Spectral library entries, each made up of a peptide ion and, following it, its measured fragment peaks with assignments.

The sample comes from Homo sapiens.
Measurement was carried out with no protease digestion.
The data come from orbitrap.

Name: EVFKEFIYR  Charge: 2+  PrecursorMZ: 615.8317
86.097 5 imm L/I
102.056 1 a1
112.088 2 imm R-17
120.081 27 imm F
129.102 45
136.076 5 imm Y
158.092 1 y1-17
159.113 2
175.120 15 y1
183.113 8
187.108 1
201.124 38 a2
211.109 6 b2-18
213.123 1
215.139 1
217.462 2
229.119 19 b2
231.149 1
243.133 5
276.171 16 int FK
303.176 1
321.154 4 y2-17
338.182 6 y2
390.202 3 int EFI
402.241 5
405.215 2 int FKE
419.725 3 y6-17^2+
451.267 7 y3
483.771 7
549.314 1
551.308 2 y8^2+
597.314 2
598.337 36 y4
607.326 6
628.362 1
709.374 3 y5-18
710.364 1
724.442 1
725.451 11
727.375 68 y5
785.433 8
802.470 100
855.474 56 y6
915.540 1
965.532 91
1002.542 69 y7
1078.614 27
1147.643 2
1212.643 47
1230.654 40 precursor
Probability correct: 99%

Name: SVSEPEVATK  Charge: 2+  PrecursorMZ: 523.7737
74.060 1 imm T
84.045 1 imm E-18
86.097 2
87.056 4
101.072 1
102.056 1 imm E
114.092 3
129.103 3 y1-18
147.113 2 y1
159.113 100 a2
171.077 2
173.129 6
175.119 2
187.108 31 b2
189.087 6 int SE-28
199.071 2 int SE-18
201.124 4 int EV-28
217.082 7 int SE
217.549 1
227.103 5 int EP
229.119 1 int EV
248.162 3 y2
256.130 4 b3-18
274.140 4 b3
319.198 9 y3
326.172 7 int PEV
357.177 1
385.171 2 b4-18
397.210 7 int PEVA
418.267 7 y4
425.168 1
443.176 2 int SEPE
480.246 2
498.256 3 int PEVAT
532.285 2
542.246 2
547.308 1 y5
595.273 2
613.280 2
626.348 4 y6-18
644.362 78 y6
696.323 1
714.331 1
755.393 4 y7-18
773.403 4 y7
774.420 3
842.428 4 y8-18
845.469 7
860.437 71 y8
1028.533 2
Probability correct: 99%

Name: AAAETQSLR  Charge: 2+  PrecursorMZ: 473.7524
70.066 21
72.045 3
72.082 13
74.061 15 imm T
84.045 6 imm E-18
84.081 8
86.061 4
86.097 10 imm L/I
101.072 9 imm Q
102.056 8 imm E
104.071 5
110.072 10
112.087 6 imm R-17
114.055 4
115.087 70 a2
116.071 3
120.082 7
129.103 20
136.062 4
136.076 8
138.056 7
141.102 4
143.082 89 b2
147.113 4
159.077 7
159.113 70
169.098 16
172.097 4
173.105 5
175.119 49 y1
183.112 7 int SL-18
185.092 10
187.108 18
195.077 26
197.092 4
201.087 26 int AE
201.123 6 int SL
213.087 28
214.118 22 b3
216.136 7
216.879 4
226.104 3
244.166 11
253.144 8
261.155 8
262.150 4
270.132 7
272.125 6 int AAE
286.147 3
288.202 6 y2
293.669 5 y5-18^2+
299.140 12
299.172 2
300.119 23
309.155 4
311.124 2
315.164 6 a4
323.133 2
341.190 2
343.159 2 b4
345.177 19
349.188 4
358.199 2
359.203 29
375.237 18 y3
400.206 6
401.198 4
402.153 3
412.721 4
413.162 5
432.253 11
437.261 6
442.258 2
453.199 5
456.201 18
459.219 3
469.796 4
486.267 5 y4-17
498.281 3
503.294 22 y4
517.299 6
531.319 8
544.318 5
545.332 9
561.271 5
587.316 2 y5-17
604.341 100 y5
659.377 6
715.373 10 y6-18
733.383 65 y6
760.461 54
769.413 7
786.406 33 y7-18
804.420 92 y7
875.452 7 y8
885.443 7
909.522 8
946.554 80
1024.484 8
1042.519 38
Probability correct: 99%

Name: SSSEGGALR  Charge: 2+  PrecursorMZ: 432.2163
101.072 2 int GA-28
102.056 11 imm E
110.072 34
112.087 3 imm R-17
116.071 2
126.055 1
127.087 2
129.066 13 int GA
129.103 3
145.098 1
147.077 37 a2
155.082 1
157.061 9 b2-18
157.109 1 y1-18
158.093 1 y1-17
159.077 4 int EG-28
166.062 2
166.098 2
171.077 7
171.113 3
175.072 29 b2
175.119 20 y1
181.098 1
187.072 3 int EG
187.108 14
189.088 13 int SE-28
199.071 8 int SE-18
211.120 2
217.083 13 int SE
217.610 2
226.083 6
237.136 2
239.114 9
244.093 16 b3-18
256.093 6 int SEG-18
262.106 1 b3
271.176 3 y2-17
274.105 1 int SEG
286.104 2
288.203 4 y2
297.121 2
332.535 6
332.867 3
334.152 5
346.508 1
349.506 1
352.162 10
355.129 2
355.178 29
355.513 10
359.240 3 y3
361.518 6
365.179 2
370.230 2
373.137 2 b4-18
388.202 3
389.170 3
391.532 2
400.209 2
413.211 4
413.706 5
416.262 19 y4
426.541 6
426.886 3
453.211 2
456.260 2 y5-17
472.741 28
473.286 100 y5
487.262 2
489.292 2
489.789 3
541.271 5
564.279 3
572.260 1
584.315 8 y6-18
602.326 43 y6
624.310 5
669.317 2
671.347 26 y7-18
677.364 2
687.333 2
689.360 91 y7
691.376 2
721.357 21
729.346 3
740.376 6
746.375 19
758.384 3 y8-18
776.388 6 y8
786.383 2
843.434 77
858.528 14
900.449 18
926.464 5
934.596 5
954.459 14
995.587 29
1063.521 10
1108.673 7
1207.688 4
Probability correct: 99%

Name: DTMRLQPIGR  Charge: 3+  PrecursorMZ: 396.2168
84.044 22 imm Q-17
84.081 8
85.029 8
86.097 32 imm L/I
101.071 14 imm Q
104.053 5 imm M
110.072 3
112.087 4 imm R-17
115.087 3
120.081 11
126.055 4
127.039 6
129.066 4
129.103 11
130.086 1
136.075 7
143.119 7
144.066 23
147.114 2
157.097 1
159.113 10
171.076 4
175.072 11
175.119 16 y1
183.113 4
183.150 8 int PI-28
187.108 2
189.087 28 a2
197.129 4
201.124 3
211.144 4 int PI
215.114 3 y2-17
217.082 12 b2
221.643 14 y4^2+
232.141 16 y2
243.610 1 b4-18^2+
244.213 7
252.616 3 b4^2+
260.157 1
265.150 2
271.123 5
288.149 2 int MR
308.666 2
315.177 3
341.218 2
345.226 15 y3
350.664 3
374.502 8
390.512 2
392.236 2
401.240 1
409.679 1
411.754 3 y7-17^2+
414.000 2
416.300 5
418.260 6
424.267 2 y4-18
425.253 5 y4-17
431.161 5
431.690 3
442.279 84 y4
486.213 3 b4-18
488.297 1
501.296 9
504.223 15 b4
507.788 2
508.289 3
515.802 1
519.296 2
527.794 3 y9-17^2+
529.291 13 int MRLQ
536.308 8 y9^2+
541.299 4
544.247 6
553.311 8 y5-17
570.337 2 y5
572.391 4
589.318 5
616.330 2
617.309 10 b5
630.338 1
634.334 5
640.323 2
666.401 1 y6-17
672.305 5
683.420 5 y6
717.379 2
719.387 1
745.369 9 b6
795.484 3
797.487 4
800.475 10
814.459 2
818.353 2
839.521 14 y7
862.378 2
953.536 19 y8-17
970.560 100 y8
997.576 6
1122.624 5
Probability correct: 99%

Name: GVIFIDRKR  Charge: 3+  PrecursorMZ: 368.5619
84.044 9
86.097 25 imm L/I
101.071 7
102.056 2
112.087 3 imm R-17
120.081 14 imm F
129.102 44 a2
140.071 11
157.097 8 b2
167.082 3
173.129 1
175.119 19 y1
177.103 4
185.092 6
187.108 1
195.077 3
203.103 2
212.104 2
213.088 3
218.573 1
233.165 7 int IF-28
261.159 3 int IF
323.135 3
337.114 2
344.717 1
408.745 2 y6-18^2+
409.240 4 y6-17^2+
412.759 1
419.738 2
427.280 1
428.253 4
459.319 13 y3
465.289 4
465.784 5 y7-17^2+
524.332 16
541.361 29
557.318 3 y4-17
660.386 2
670.401 8 y5-17
687.426 17 y5
726.434 1
745.448 47
773.467 6
817.468 3 y6-17
834.496 60 y6
855.494 7
856.481 52
873.505 22
896.475 2
947.579 100 y7
974.552 5
1050.558 1
Probability correct: 99%